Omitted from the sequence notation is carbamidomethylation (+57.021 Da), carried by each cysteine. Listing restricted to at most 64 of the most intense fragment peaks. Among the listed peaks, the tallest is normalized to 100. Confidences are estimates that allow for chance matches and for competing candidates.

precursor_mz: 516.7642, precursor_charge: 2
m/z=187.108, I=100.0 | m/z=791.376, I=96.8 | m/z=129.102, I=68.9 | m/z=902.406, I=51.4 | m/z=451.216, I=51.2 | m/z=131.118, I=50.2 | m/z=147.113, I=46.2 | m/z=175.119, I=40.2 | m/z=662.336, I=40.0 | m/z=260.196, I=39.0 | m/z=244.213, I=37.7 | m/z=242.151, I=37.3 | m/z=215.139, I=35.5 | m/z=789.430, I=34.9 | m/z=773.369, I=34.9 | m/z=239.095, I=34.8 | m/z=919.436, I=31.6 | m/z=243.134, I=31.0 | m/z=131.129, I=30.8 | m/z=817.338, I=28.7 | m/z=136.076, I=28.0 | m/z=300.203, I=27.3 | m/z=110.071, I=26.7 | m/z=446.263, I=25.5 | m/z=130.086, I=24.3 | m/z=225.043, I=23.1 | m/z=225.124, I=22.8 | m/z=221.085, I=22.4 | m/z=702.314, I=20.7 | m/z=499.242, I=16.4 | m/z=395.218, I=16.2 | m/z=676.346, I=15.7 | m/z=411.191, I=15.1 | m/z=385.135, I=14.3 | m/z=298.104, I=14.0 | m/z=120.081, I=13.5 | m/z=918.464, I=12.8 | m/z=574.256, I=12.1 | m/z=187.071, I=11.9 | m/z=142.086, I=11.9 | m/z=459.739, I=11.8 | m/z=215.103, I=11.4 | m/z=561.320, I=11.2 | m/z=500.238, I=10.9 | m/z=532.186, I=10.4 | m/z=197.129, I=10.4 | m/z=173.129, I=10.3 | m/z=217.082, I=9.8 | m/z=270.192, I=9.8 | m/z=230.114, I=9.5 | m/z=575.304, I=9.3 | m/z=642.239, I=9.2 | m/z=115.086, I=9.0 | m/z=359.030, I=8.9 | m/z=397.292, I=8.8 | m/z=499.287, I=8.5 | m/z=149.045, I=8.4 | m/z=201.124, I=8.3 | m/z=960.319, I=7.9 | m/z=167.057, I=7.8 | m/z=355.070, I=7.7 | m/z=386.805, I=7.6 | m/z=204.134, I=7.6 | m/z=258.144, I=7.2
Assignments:
mz,ion
147.113,y1
260.196,y2
446.263,y4
575.304,y5
662.336,y6
791.376,y7
919.436,y8
242.151,b2
129.102,y1-H2O
130.086,y1-NH3
773.369,y7-H2O
902.406,y8-NH3
451.216,y8-H2O++
225.124,b2-NH3
Best match: IQESEGEIK
Assignment confidence: confident, 99%
Alternatives: none found
Elemental formula: C43H73N11O18 | Calculated monoisotopic mass: 1031.5135 Da | Precursor mass error: +0.3 ppm | Bonds covered: 7 of 8 | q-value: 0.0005 | Measured neutral mass: 1031.514 Da | Residues the ladder does not order: G6-E7

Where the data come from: The sample originates from Entamoeba histolytica HM-1:IMSS. Experimental condition: strain: HM-1:IMSS; material: trophozoites; genotype: HA-EhRacM overexpression; treatment: DSP crosslinking; medium: BIS medium; extract: anti-HA co-immunoprecipitation eluate. Proteolysis was carried out with trypsin. Measurements were performed with Orbitrap Fusion Lumos as the instrument.